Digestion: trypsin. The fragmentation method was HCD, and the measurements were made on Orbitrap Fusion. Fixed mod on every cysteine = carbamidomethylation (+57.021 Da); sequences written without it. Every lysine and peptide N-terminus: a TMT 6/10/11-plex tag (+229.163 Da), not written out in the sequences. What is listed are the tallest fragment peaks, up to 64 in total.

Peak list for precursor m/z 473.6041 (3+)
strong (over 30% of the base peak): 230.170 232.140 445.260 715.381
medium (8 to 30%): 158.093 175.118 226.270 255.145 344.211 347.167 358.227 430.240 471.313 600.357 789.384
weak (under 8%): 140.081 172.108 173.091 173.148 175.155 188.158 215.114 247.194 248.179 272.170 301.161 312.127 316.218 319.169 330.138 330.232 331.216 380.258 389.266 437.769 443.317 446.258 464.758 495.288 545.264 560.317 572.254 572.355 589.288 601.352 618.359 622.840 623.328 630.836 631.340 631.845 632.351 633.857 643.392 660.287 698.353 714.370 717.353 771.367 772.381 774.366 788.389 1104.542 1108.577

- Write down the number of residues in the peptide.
  It contains 9 residues.

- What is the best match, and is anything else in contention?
  - TAKDDSAPR (0.99)

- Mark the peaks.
  175.118 y1, 272.170 y2, 172.108 y3^2+, 430.240 y4, 545.264 y5, 660.287 y6, 331.216 b1, 380.258 b3^2+, 437.769 b4^2+, 495.288 b5^2+, 622.840 b8^2+, 158.093 y1-NH3, 255.145 y2-NH3, 230.170 intact tag

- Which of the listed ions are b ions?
  b1, b3, b4, b5 and b8.